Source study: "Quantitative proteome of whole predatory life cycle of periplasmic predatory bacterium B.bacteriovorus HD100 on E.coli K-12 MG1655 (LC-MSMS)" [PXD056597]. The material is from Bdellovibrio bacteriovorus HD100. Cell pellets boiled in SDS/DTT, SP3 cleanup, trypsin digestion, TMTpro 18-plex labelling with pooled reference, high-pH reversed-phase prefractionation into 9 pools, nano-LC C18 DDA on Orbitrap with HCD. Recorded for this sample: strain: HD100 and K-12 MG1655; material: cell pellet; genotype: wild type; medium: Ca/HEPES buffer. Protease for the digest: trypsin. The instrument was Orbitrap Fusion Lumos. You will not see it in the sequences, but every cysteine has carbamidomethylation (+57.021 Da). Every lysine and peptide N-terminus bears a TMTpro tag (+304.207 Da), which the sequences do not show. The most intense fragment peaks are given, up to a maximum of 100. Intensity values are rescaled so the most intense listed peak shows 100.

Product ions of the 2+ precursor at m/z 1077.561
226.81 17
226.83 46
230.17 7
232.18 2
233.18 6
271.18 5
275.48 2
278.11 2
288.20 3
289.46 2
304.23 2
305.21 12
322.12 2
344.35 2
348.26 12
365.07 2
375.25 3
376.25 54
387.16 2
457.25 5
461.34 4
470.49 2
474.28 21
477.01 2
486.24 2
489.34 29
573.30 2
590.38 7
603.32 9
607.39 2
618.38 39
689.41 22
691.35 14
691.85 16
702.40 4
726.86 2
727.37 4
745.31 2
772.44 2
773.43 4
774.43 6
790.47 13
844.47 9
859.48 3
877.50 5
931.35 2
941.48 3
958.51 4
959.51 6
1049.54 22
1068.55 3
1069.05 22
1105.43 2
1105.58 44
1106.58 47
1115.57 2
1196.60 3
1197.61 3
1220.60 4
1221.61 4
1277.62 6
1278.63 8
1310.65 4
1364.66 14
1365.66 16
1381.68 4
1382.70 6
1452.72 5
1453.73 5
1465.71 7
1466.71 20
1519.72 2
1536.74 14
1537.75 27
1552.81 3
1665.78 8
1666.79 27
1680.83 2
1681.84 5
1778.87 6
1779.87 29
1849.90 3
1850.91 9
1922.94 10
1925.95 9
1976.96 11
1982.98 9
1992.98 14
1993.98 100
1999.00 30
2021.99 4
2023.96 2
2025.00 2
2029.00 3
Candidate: ALEATSGDFNAAVEWLR, probability 0.99
Modifications: only the fixed ones
Calculated monoisotopic mass: 2153.1078 Da
Bond coverage: 15 of 16
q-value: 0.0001
Protein match: Elongation factor Ts (tsf, P61331)
Protein positions: 25-41
Taxon: Bdellovibrio bacteriovorus
Stretches of unproven order: L16-R17
Assignments: 288.20 [y2], 474.28 [y3], 603.32 [y4], 702.40 [y5], 773.43 [y6], 844.47 [y7], 958.51 [y8], 1105.58 [y9], 1220.60 [y10], 1277.62 [y11], 1364.66 [y12], 1465.71 [y13], 1536.74 [y14], 1665.78 [y15], 1778.87 [y16], 376.25 [b1], 489.34 [b2], 618.38 [b3], 689.41 [b4], 790.47 [b5], 877.50 [b6], 1049.54 [b8], 1196.60 [b9], 1310.65 [b10], 1381.68 [b11], 1452.72 [b12], 1680.83 [b14], 271.18 [y2-NH3], 457.25 [y3-NH3], 941.48 [y8-NH3], 1519.72 [y14-NH3], 859.48 [b6-H2O], 1849.90 [b15-NH3], 348.26 [a1], 461.34 [a2], 590.38 [a3], 1068.55 [parent-H2O^2], 1069.05 [parent-NH3^2], 486.24 [AVEW internal], 305.21 [cleaved tag], 1106.58 [y9 13C], 1197.61 [b9 13C], 1221.61 [y10 13C], 1278.63 [y11 13C], 1365.66 [y12 13C], 1382.70 [b11 13C], 1453.73 [b12 13C]